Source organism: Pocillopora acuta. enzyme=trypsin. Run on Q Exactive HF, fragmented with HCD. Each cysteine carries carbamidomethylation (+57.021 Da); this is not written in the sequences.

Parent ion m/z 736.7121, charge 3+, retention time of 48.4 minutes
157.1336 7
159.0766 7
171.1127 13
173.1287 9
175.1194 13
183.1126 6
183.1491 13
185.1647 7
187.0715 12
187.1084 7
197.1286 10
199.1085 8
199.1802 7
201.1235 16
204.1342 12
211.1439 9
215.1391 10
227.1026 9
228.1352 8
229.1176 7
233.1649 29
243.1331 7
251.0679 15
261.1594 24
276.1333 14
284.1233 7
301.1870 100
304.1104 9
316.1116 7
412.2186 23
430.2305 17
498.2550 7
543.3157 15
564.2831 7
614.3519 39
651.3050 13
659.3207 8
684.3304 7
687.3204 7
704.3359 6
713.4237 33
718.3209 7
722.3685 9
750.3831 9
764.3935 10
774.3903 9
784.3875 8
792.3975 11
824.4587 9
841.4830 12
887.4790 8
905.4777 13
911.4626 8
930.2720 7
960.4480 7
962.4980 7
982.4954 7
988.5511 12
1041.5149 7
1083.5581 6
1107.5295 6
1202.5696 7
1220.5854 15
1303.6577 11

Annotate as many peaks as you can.
159.0766 is int(TG), 171.1127 is int(IG), 187.0715 is int(GE), 187.1084 is y2-NH3, 199.1085 is int(PE-CO), 204.1342 is y2, 215.1391 is int(EI-CO), 227.1026 is int(PE), 228.1352 is int(QV), 233.1649 is a2, 243.1331 is int(EI), 261.1594 is b2, 276.1333 is int(FQ), 284.1233 is int(GPE), 301.1870 is y3, 316.1116 is int(GEE), 412.2186 is y4-H2O, 430.2305 is y4, 543.3157 is y5, 614.3519 is y6, 713.4237 is y7, 764.3935 is y14-H2O++, 774.3903 is b7-H2O, 792.3975 is b7, 824.4587 is y8-NH3, 841.4830 is y8, 887.4790 is b8-H2O, 905.4777 is b8, 962.4980 is b9, 988.5511 is y9, 1202.5696 is b11-H2O, 1220.5854 is b11, 1303.6577 is y12

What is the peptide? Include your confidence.
LFFTGPEIGEEFQVAIEPGK [firm, 99%]

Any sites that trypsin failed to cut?
The peptide contains none.

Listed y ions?
y2, y3, y4, y5, y6, y7, y8, y9 and y12.

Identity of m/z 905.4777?
m/z 905.4777 represents b8, namely the first 8 residues (LFFTGPEI), charge 1+.

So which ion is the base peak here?
At m/z 301.1870 the ion is y3, which denotes the last 3 residues (PGK), charge 1+.